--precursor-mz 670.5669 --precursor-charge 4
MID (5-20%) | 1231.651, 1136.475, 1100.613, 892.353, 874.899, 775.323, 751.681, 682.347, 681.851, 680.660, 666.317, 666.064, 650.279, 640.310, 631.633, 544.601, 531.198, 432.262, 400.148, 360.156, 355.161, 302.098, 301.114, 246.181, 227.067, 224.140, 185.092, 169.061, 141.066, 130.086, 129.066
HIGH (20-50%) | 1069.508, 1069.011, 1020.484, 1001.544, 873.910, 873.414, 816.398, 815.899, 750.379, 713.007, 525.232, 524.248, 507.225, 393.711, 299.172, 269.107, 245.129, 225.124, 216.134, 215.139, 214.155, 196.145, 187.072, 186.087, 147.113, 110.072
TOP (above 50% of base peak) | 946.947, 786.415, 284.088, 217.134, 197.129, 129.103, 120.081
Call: QLGQDPFFDMHMMVSKPEQWVK picked at isotope +1 (0.85); alternatively QLGQ(deam)DPFFDMHMMVSKPEQWVK (0.05)
Deamidation and a 13C precursor both add about 1 Da.
Modifications: none
Chemical formula: C121H180N30O33S3
Calculated mass: 2677.2491 Da
Order not fixed by the main ion series: Q1-G3, Q4-D5, S15-K16, P17-Q19
Identified fragments for the leading candidate:
immonium H: 110.07
immonium F: 120.08
y1-H2O: 129.10
y1-NH3: 130.09
y1: 147.11
int(GQ): 186.09
a2: 214.16
int(SK): 216.13
int(PF-CO): 217.13
b2-H2O: 224.14
b2-NH3: 225.12
int(PF): 245.13
y2: 246.18
int(MH): 269.11
b3: 299.17
int(GQD): 301.11
int(PEQ): 355.16
int(DPF): 360.16
y6++: 393.71
int(MHM): 400.15
y3: 432.26
int(DPFF): 507.23
b5-H2O: 524.25
b5-NH3: 525.23
int(PEQWV): 640.31
b11-NH3++: 650.28
precursor-NH3++++: 666.06
precursor-NH3++++ M+1: 666.32
y16+++: 680.66
y11++: 681.85
y11++ M+1: 682.35
y17+++: 713.01
y12++: 750.38
int(PFFDMH): 775.32
y6: 786.42
y13++: 815.90
y13++ M+1: 816.40
y14++: 873.41
y14++ M+1: 873.91
y8: 1001.54
y16++: 1020.48
y17++: 1069.01
y17++ M+1: 1069.51
y9: 1100.61
y10: 1231.65

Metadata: The sample was sourced from Homo sapiens. Proteolysis: trypsin. The peptide ions were fragmented by HCD.